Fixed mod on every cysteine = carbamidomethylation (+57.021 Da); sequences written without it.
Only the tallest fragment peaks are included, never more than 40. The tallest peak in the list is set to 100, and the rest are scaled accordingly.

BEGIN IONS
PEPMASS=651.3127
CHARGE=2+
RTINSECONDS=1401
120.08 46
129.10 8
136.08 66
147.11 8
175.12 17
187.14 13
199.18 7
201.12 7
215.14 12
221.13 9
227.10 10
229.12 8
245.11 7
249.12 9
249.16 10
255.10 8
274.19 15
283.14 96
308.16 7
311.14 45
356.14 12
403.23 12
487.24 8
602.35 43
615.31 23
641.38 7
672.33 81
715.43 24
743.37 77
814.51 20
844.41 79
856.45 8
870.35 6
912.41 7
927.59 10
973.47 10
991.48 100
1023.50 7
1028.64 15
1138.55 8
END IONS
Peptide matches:
1. YFFTAGPDEVR, near certain
PTMs: none; Formula: C61H84N14O18; Calculated monoisotopic mass: 1300.6088 Da; Error: +1.6 ppm; Matched intensity: 75%; Bonds covered: 9 of 10; Protein match: Obg-like ATPase 1 (OLA1, Q9NTK5); Residues: 307-317; Precursor neutral mass: 1300.611 Da; Order not shown by the fragments: P7-D8
Peak assignments:
175.12: y1
274.19: y2
403.23: y3
615.31: y5
308.16: y5++
672.33: y6
743.37: y7
844.41: y8
991.48: y9
1138.55: y10
311.14: b2
973.47: y9-H2O
487.24: y9-H2O++
283.14: a2
201.12: int. EV-CO
221.13: int. FT-CO
229.12: int. EV
249.12: int. FT
120.08: immonium F
136.08: immonium Y

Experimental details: In terms of species, the sample is from Homo sapiens. The sample: run type: fraction series; strain: HEK293; material: cells; fraction: 05. These are HCD spectra.